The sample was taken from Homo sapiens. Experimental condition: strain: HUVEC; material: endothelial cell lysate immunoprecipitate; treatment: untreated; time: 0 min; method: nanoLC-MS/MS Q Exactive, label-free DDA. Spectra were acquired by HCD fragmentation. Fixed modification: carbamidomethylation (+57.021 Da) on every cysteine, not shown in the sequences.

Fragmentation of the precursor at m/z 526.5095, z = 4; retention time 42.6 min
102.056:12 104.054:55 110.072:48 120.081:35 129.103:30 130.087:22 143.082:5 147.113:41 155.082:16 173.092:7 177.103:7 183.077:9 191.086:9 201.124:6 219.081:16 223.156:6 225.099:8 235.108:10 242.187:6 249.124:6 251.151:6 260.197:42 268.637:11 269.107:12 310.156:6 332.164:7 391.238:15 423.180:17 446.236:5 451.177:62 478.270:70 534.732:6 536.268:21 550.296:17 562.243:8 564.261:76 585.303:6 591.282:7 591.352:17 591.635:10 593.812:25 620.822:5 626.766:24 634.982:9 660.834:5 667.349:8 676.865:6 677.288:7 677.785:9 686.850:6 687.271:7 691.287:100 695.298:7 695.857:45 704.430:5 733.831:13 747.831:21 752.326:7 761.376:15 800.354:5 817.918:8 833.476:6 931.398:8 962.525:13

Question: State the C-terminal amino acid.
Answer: K (lysine).

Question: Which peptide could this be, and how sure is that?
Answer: EAMHIMGFSHEEILSMLK (very high, 99%)

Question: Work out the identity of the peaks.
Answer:
y(1) +K: 147.113
y(2) +L: 260.197
y(3) +M: 391.238
y(4) +S: 478.270
y(5) +L: 591.352
y(7) +EI: 833.476
y(8) +E: 962.525
y(9)++ +H: 550.296
y(10)++ +S: 593.812
y(11)++ +F: 667.349
y(12)++ +G: 695.857
y(13)++ +M: 761.376
y(14)++ +I: 817.918
y(16)+++ +MH: 634.982
y(1)-H2O: 129.103
y(1)-NH3: 130.087
y(2)-H2O: 242.187
y(10)-NH3++: 585.303
y(12)-H2O++: 686.850
b(2)-H2O: 183.077
b(4)-H2O: 451.177
b(5)-H2O: 564.261
b(6)-H2O: 695.298
b(7)-H2O: 752.326
b(10)-H2O++: 562.243
b(11)-H2O++: 626.766
b(12)-H2O++: 691.287
b(13)-H2O++: 747.831
a(1): 102.056
a(2): 173.092
internal SM-CO: 191.086
internal LS: 201.124
internal SM: 219.081
internal HI-CO: 223.156
internal SH: 225.099
internal FS: 235.108
internal HI: 251.151
internal MH: 269.107
internal LSM: 332.164
M immonium: 104.054
H immonium: 110.072
F immonium: 120.081

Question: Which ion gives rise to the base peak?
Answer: At m/z 691.287: b(12)-H2O++, corresponding to the first 12 residues (EAMHIMGFSHEE), charge 2+ after loss of water.

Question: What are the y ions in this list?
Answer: y1, y2, y3, y4, y5, y7, y8, y9, y10, y11, y12, y13, y14 and y16.

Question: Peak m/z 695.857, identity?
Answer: m/z 695.857 is identified as y(12)++, representing the last 12 residues (GFSHEEILSMLK), charge 2+.